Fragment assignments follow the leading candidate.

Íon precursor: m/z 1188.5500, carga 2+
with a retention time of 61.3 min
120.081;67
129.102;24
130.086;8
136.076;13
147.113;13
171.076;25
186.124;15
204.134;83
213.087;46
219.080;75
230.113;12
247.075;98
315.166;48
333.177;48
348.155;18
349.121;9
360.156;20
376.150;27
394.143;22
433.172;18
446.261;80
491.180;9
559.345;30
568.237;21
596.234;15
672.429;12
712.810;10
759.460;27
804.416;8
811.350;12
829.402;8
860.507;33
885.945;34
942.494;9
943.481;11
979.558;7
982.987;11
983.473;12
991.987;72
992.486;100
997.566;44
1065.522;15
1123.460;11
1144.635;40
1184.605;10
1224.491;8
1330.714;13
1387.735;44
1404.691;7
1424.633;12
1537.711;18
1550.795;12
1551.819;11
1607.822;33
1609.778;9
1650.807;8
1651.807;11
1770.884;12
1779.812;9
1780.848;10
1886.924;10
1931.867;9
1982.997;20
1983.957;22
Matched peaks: y1 = 147.113, y2 = 204.134, y3 = 333.177, y4 = 446.261, y5 = 559.345, y6 = 672.429, y7 = 759.460, y8 = 860.507, y9 = 997.566, y10 = 1144.635, y11 = 1330.714, y12 = 1387.735, y13 = 1550.795, y14 = 1607.822, y14 2+ = 804.416, y15 = 1770.884, y15 2+ = 885.945, y17 2+ = 991.987, y18 2+ = 1065.522, b2 = 247.075, b3 = 394.143, y1-H2O = 129.102, y1-NH3 = 130.086, y2-H2O = 186.124, y3-H2O = 315.166, y9-H2O = 979.558, y17-H2O 2+ = 982.987, y17-NH3 2+ = 983.473, a2 = 219.080, internal-PD = 213.087, internal-FPD = 360.156, internal-PDY = 376.150, internal-PDYG = 433.172, internal-PDYGY = 596.234, imm F = 120.081, imm Y = 136.076, y17 2+ iso1 = 992.486
Candidate sequences:
* DMFPDYGYGWFHTSLILEGK - 0.99
Calculated monoisotopic mass: 2375.0933 Da; Precursor mass error: -3.3 ppm; Share of listed intensity explained: 80%; From protein: D-amino-acid oxidase (DAO, P14920); Taxon: Homo sapiens; Measured neutral mass: 2375.085 Da; Stretches of unproven order: D1-M2, P4-D5

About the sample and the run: Sample from Homo sapiens. Fragment ions were generated by HCD.